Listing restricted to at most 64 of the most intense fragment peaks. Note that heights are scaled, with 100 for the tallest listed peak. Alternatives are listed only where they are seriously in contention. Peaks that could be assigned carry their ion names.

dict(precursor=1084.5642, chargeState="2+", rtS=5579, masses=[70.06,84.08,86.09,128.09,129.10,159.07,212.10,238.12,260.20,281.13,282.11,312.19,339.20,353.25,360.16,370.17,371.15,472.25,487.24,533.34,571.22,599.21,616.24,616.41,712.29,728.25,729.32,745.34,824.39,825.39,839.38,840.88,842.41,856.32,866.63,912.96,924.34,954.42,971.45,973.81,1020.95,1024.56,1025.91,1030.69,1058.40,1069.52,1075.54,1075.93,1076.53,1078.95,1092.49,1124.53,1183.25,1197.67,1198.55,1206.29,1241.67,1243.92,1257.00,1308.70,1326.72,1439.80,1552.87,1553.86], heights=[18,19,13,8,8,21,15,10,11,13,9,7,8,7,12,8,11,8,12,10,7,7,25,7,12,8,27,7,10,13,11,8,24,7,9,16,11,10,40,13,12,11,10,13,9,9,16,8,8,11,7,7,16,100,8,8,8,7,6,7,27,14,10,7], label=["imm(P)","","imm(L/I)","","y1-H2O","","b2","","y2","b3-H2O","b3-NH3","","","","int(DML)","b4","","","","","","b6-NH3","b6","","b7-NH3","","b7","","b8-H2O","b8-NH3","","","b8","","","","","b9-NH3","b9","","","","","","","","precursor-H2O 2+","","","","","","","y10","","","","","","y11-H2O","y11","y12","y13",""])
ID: NPSADMLLEPEELNLELIK, highly likely, 90%
Mods: none
Molecular formula: C95H158N22O33S
Precursor error: +2.6 ppm
Explained intensity: 54%
Bond coverage: 7 of 18
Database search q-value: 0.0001
Protein: fructokinase (L484_003616, W9RP12)
Location: 118-136
Observed mass: 2167.114 Da
Residues the ladder does not order: N1-P2, S3-A4, D5-M6, P10-L17, I18-K19

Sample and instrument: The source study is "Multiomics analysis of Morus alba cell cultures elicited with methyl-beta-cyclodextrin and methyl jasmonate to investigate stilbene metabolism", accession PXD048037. The sample material stems from Morus alba. Conditions of this sample: material: suspension culture cells; extract: total protein, phenol extraction, tryptic digest. Proteins were subjected to digestion with trypsin. Acquisition: CID on 6550 iFunnel Q-TOF LC/MS.